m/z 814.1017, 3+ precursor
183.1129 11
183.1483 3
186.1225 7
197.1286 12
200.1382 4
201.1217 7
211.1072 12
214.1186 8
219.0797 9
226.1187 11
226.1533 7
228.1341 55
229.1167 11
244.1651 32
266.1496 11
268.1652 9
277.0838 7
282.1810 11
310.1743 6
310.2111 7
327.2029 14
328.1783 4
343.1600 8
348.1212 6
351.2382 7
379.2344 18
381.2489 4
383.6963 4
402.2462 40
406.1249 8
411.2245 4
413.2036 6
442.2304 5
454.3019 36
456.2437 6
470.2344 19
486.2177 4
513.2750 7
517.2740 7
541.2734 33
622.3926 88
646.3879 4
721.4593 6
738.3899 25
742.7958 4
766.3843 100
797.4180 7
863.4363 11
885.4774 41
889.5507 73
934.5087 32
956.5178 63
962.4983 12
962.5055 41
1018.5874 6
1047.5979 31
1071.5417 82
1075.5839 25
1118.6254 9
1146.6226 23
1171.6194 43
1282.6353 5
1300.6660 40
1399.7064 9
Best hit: RSPEAPQPVIAM[+15.9949]EEPAVPAPLPK, very high
Chemical formula: C109H178N28O33S
Mass error: +0.0 ppm
Share of listed intensity explained: 54%
Bonds covered: 13 of 22
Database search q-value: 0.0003
Measured neutral mass: 2439.283 Da
Residues whose order the peaks leave open: R1-E4, P6-Q7, M12-E13, P15-A16, P18-A19, P20-L21, P22-K23
Ion assignments: 766.3843 (b(7)) | 622.3926 (y(6)) | 889.5507 (y(9)) | 962.5055 (b(9)) | 454.3019 (y(4)) | 541.2734 (b(5)) | 244.1651 (y(2)) | 934.5087 (a(9)) | 1047.5979 (a(10)) | 738.3899 (a(7)) | 1075.5839 (b(10)) | 1146.6226 (b(11)) | 470.2344 (b(4)) | 379.2344 (int(PAPL)) | 282.1810 (int(APL)) | 266.1496 (int(PAP)) | 863.4363 (b(8)) | 1118.6254 (a(11)) | 268.1652 (int(PAV)) | 406.1249 (int(M[+15.9949]EE)) | 513.2750 (a(5)) | 226.1533 (y(2)-H2O) | 310.2111 (int(PVI)) | 1018.5874 (y(10)) | 721.4593 (y(7)) | 348.1212 (int(AM[+15.9949]E)) | 381.2489 (int(PVIA)) | 383.6963 (b(7)²⁺)

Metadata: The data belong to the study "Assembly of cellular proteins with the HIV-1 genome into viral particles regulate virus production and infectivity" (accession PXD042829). The sample was sourced from Homo sapiens. Conditions of this sample: strain: SupT1; material: Flag immunoprecipitate from cell lysate. The digesting enzyme was trypsin. The data come from Q Exactive. The software merged each recognised isotope cluster into one peak at charge 1.